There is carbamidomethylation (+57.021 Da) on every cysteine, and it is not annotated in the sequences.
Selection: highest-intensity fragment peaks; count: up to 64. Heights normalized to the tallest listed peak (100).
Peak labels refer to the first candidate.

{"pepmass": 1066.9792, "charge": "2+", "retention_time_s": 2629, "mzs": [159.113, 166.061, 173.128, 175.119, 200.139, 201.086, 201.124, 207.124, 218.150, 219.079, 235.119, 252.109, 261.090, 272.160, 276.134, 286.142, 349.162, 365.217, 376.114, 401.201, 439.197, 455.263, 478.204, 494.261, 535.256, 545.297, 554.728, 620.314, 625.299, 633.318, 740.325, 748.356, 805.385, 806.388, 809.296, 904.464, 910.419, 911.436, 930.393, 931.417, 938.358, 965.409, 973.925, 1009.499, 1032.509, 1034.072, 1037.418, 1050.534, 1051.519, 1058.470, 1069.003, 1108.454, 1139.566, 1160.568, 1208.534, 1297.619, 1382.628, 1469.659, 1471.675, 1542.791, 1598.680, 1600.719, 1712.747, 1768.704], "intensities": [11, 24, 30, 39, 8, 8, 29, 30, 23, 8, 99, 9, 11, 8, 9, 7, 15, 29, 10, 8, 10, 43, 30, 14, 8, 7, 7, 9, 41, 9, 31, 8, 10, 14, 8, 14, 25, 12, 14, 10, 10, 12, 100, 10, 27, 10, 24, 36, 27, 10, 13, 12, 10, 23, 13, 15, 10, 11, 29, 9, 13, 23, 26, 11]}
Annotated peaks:
m/z 159.113: a2
m/z 200.139: y2-H2O
m/z 201.124: y2-NH3
m/z 218.150: y2
m/z 349.162: internal PHN
m/z 365.217: y3
m/z 376.114: internal DME
m/z 478.204: internal PHNE
m/z 494.261: y4
m/z 535.256: b5
m/z 625.299: y5
m/z 740.325: y6
m/z 910.419: y8
m/z 965.409: y17-NH3²⁺
m/z 973.925: y17²⁺
m/z 1009.499: y9
m/z 1058.470: precursor-NH3²⁺
m/z 1382.628: y12
m/z 1469.659: y13
m/z 1598.680: y14
m/z 1712.747: y15
m/z 1768.704: b16
Peptide call: SVPHNESEDEVAVDMEFAK [0.99]
Modified residues: none | Monoisotopic mass: 2131.9368 Da | Share of listed intensity explained: 39% | Backbone bonds with an ion: 12 of 18 | Protein match: Eukaryotic translation initiation factor 3 subunit F (EIF3F, O00303) | Residues: 136-154 | Residues whose order the peaks leave open: S1-V2, P3-H4, E8-E10, A12-V13, A18-K19

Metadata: Organism: Homo sapiens. Conditions of this sample: strain: HEK-293; material: cells; method: Q Exactive shotgun LC-MS/MS. MS/MS fragmentation: HCD.